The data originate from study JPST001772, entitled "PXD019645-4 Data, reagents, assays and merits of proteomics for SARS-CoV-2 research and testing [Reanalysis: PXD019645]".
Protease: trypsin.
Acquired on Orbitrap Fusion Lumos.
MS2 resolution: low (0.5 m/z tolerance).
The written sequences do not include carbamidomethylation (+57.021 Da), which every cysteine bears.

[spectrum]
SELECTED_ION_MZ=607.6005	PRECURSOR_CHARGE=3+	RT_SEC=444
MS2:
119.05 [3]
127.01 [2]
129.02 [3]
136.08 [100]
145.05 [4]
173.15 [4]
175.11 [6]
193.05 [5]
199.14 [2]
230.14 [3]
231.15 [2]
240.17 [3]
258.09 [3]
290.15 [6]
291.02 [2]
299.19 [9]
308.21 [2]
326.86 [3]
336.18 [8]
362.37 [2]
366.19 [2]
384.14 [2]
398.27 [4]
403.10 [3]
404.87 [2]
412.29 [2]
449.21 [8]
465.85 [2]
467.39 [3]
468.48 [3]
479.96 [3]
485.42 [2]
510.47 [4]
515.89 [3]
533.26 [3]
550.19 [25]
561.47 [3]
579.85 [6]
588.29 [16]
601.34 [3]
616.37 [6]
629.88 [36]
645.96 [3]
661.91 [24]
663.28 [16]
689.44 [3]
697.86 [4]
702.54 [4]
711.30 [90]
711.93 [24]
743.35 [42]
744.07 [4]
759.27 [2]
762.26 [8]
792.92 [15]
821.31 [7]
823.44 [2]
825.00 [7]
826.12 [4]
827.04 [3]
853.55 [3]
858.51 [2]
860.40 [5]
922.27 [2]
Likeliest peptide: DGYYM(+15.99)RPCVLTNCR, confident
Elemental formula: C75H117N23O24S3 | Intensity explained: 46% | Backbone bonds with an ion: 10 of 13 | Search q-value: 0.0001 | Precursor neutral mass: 1819.780 Da | Residues whose order the peaks leave open: R6-C8, N12-C13
Fragment ions: [(136.08, "imm. Y"), (145.05, "a2"), (173.15, "b2"), (175.11, "y1"), (308.21, "a3"), (336.18, "b3"), (449.21, "y3"), (550.19, "y4"), (588.29, "y9++"), (661.91, "y10++"), (663.28, "y5"), (743.35, "y11++"), (762.26, "y6"), (825.00, "y12++"), (853.55, "y13++")]